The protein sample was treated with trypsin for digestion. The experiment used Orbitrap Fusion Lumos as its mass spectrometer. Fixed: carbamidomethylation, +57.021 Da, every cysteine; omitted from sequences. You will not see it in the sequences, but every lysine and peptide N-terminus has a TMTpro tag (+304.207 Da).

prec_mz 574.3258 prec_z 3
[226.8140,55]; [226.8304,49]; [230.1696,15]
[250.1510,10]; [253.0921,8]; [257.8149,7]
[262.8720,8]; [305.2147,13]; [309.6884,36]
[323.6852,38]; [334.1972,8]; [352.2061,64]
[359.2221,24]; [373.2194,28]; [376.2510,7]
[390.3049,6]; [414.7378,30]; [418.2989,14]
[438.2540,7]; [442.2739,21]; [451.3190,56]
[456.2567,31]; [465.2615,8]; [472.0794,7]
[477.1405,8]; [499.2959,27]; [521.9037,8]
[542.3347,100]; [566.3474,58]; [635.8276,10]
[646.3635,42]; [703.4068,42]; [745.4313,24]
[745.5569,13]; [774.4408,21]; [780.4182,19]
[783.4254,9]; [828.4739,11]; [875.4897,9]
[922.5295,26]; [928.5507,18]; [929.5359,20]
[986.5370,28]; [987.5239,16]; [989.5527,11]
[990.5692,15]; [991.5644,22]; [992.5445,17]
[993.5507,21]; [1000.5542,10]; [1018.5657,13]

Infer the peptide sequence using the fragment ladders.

Charge 3+ and m/z 574.3258 put the neutral mass of the precursor at 1719.956 Da.

y series read C-terminus first; origin at water plus a proton (19.018):
y1 451.3190: +432.3012 = K(+304.21)
y2 566.3474: +115.0284 = D
y3 703.4068: +137.0594 = H
y4 774.4408: +71.0340 = A
y5 875.4897: +101.0489 = T
Between the last y ion and the whole peptide (MH+): 845.47 = a gap, not read here

The b series goes from the N-terminus, and its starting value is a proton (1.007):
b1 442.2739: +441.2666 = H with the terminal +304.21
b2 499.2959: +57.0220 = G
b3 646.3635: +147.0676 = F
b4 745.4313: +99.0678 = V
b 1018.5657: +273.1344 = tentatively C(+57.02) + L/I, order unknown
From the last b ion up to MH+ less water: 684.39 = a gap, not read here

From b 745.4313, y 875.4897 and the neutral mass: 101.05 = T

Match: HGFVTTAHDK, calculated mass 1719.955 Da.

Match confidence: firm
What each peak is: 451.3190 [y1] | 566.3474 [y2] | 703.4068 [y3] | 352.2061 [y3 2+] | 774.4408 [y4] | 875.4897 [y5] | 442.2739 [b1] | 499.2959 [b2] | 250.1510 [b2 2+] | 646.3635 [b3] | 323.6852 [b3 2+] | 745.4313 [b4] | 373.2194 [b4 2+] | 1018.5657 [b7] | 635.8276 [b9 2+] | 828.4739 [b5-H2O] | 414.7378 [b5-H2O 2+] | 465.2615 [b6-H2O 2+] | 1000.5542 [b7-H2O] | 990.5692 [a7] | 253.0921 [internal HD] | 305.2147 [intact tag]